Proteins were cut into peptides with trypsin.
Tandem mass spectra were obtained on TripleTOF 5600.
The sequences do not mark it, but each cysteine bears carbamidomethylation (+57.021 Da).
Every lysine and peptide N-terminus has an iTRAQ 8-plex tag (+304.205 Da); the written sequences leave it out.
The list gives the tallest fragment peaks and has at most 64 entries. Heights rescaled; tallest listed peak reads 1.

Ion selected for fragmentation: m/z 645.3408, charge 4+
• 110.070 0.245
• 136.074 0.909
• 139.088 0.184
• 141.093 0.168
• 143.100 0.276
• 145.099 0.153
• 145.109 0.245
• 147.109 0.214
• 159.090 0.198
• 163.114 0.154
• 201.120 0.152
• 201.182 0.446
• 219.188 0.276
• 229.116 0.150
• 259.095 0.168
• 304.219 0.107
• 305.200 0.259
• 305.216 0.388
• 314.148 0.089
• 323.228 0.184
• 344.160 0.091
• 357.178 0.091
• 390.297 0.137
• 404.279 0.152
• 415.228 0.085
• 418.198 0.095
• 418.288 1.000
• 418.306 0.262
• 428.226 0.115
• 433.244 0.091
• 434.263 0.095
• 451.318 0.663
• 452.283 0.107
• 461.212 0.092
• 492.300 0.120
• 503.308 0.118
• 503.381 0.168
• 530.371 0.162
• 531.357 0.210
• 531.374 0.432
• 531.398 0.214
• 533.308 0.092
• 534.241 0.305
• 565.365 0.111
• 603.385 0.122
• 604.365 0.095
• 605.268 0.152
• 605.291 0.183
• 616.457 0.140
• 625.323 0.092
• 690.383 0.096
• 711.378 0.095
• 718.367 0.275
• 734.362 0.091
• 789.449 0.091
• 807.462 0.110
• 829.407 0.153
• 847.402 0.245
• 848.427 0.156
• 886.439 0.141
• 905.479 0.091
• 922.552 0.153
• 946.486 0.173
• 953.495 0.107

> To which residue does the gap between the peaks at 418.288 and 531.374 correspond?
gap=113.086; residue=leucine or isoleucine (L/I); residue mass=113.084

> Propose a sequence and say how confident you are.
LLLYDYDKVELANMNR
Posterior probability: 99%

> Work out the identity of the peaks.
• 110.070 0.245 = unknown
• 136.074 0.909 = imm Y
• 139.088 0.184 = unknown
• 141.093 0.168 = unknown
• 143.100 0.276 = unknown
• 145.099 0.153 = unknown
• 145.109 0.245 = unknown
• 147.109 0.214 = unknown
• 159.090 0.198 = unknown
• 163.114 0.154 = unknown
• 201.120 0.152 = unknown
• 201.182 0.446 = unknown
• 219.188 0.276 = unknown
• 229.116 0.150 = unknown
• 259.095 0.168 = unknown
• 304.219 0.107 = unknown
• 305.200 0.259 = unknown
• 305.216 0.388 = unknown
• 314.148 0.089 = unknown
• 323.228 0.184 = unknown
• 344.160 0.091 = unknown
• 357.178 0.091 = unknown
• 390.297 0.137 = a1
• 404.279 0.152 = unknown
• 415.228 0.085 = unknown
• 418.198 0.095 = unknown
• 418.288 1.000 = b1
• 418.306 0.262 = unknown
• 428.226 0.115 = unknown
• 433.244 0.091 = unknown
• 434.263 0.095 = unknown
• 451.318 0.663 = unknown
• 452.283 0.107 = unknown
• 461.212 0.092 = unknown
• 492.300 0.120 = unknown
• 503.308 0.118 = unknown
• 503.381 0.168 = a2
• 530.371 0.162 = unknown
• 531.357 0.210 = unknown
• 531.374 0.432 = b2
• 531.398 0.214 = unknown
• 533.308 0.092 = unknown
• 534.241 0.305 = y4
• 565.365 0.111 = unknown
• 603.385 0.122 = unknown
• 604.365 0.095 = unknown
• 605.268 0.152 = unknown
• 605.291 0.183 = y5
• 616.457 0.140 = a3
• 625.323 0.092 = unknown
• 690.383 0.096 = unknown
• 711.378 0.095 = unknown
• 718.367 0.275 = y6
• 734.362 0.091 = unknown
• 789.449 0.091 = unknown
• 807.462 0.110 = unknown
• 829.407 0.153 = y7-H2O
• 847.402 0.245 = y7
• 848.427 0.156 = unknown
• 886.439 0.141 = y12++
• 905.479 0.091 = unknown
• 922.552 0.153 = b5
• 946.486 0.173 = y8
• 953.495 0.107 = unknown

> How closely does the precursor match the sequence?
With a calculated m/z of 645.3594, the error comes to -28.9 ppm.

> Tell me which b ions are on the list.
b1, b2 and b5.